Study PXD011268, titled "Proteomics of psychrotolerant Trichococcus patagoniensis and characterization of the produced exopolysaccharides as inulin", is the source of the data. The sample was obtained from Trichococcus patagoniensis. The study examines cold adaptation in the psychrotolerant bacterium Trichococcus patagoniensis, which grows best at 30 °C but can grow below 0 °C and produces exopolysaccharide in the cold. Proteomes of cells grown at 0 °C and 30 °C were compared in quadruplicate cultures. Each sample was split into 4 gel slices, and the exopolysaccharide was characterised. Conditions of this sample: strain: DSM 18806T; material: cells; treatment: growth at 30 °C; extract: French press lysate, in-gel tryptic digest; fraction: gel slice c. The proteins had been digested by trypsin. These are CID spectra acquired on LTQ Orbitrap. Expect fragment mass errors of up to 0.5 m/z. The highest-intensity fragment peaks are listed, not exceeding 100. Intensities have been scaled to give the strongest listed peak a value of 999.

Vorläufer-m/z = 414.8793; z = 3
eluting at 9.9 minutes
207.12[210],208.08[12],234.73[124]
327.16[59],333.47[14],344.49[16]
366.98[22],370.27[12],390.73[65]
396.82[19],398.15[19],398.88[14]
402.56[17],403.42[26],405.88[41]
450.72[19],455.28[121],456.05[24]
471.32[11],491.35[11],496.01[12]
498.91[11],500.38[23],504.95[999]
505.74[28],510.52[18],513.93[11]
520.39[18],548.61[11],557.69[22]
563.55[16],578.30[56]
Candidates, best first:
- SFVENRPHEK, confident, 99%
Precursor error: +0.6 ppm
Share of listed intensity explained: 70%
Bonds covered: 4 of 9
Protein: Glucose-1-phosphate adenylyltransferase (C8U37_105120, A0A2T5IN24)
Location: 160-169
Protein's organism: Trichococcus patagoniensis
Residues the ladder does not order: N5-K10
Ion assignments: 390.73 y(6)++ | 455.28 y(7)++ | 504.95 y(8)++ | 578.30 y(9)++ | 207.12 a(2) or y(3)++